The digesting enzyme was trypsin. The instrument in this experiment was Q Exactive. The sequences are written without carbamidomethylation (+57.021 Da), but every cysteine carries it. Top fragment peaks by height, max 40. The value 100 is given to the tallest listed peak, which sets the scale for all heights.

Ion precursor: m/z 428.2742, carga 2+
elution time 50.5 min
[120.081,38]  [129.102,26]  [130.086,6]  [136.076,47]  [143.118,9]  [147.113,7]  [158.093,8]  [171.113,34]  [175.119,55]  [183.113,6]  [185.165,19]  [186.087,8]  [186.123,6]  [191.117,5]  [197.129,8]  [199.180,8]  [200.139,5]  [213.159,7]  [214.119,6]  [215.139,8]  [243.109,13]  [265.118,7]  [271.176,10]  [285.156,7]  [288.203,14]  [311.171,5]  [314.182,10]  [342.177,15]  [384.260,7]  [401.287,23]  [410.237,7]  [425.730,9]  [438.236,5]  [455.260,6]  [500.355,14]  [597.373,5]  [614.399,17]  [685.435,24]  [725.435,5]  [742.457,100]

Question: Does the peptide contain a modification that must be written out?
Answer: The answer is no.

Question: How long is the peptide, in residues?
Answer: It has 8 residues.

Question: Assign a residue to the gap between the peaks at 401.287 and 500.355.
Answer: A residue mass of 99.068, that of valine (V), matches the observed gap of 99.068.

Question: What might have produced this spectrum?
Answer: IGANVLIR (near certain, 99%)

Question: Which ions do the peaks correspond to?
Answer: a2 = 143.118, y1-NH3 = 158.093, b2 = 171.113, y1 = 175.119, int VL-CO = 185.165, int AN = 186.087, int NV-CO = 186.123, int VL = 213.159, int NV = 214.119, int GAN = 243.109, y2-NH3 = 271.176, int ANV = 285.156, y2 = 288.203, int GANV = 342.177, y3-NH3 = 384.260, y3 = 401.287, b5-NH3 = 438.236, b5 = 455.260, y4 = 500.355, y5-NH3 = 597.373, y5 = 614.399, y6 = 685.435, y7-NH3 = 725.435, y7 = 742.457

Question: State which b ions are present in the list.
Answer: b2 and b5.

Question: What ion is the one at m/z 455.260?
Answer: Assignment for m/z 455.260: b5, i.e. the first 5 residues (IGANV), charge 1+.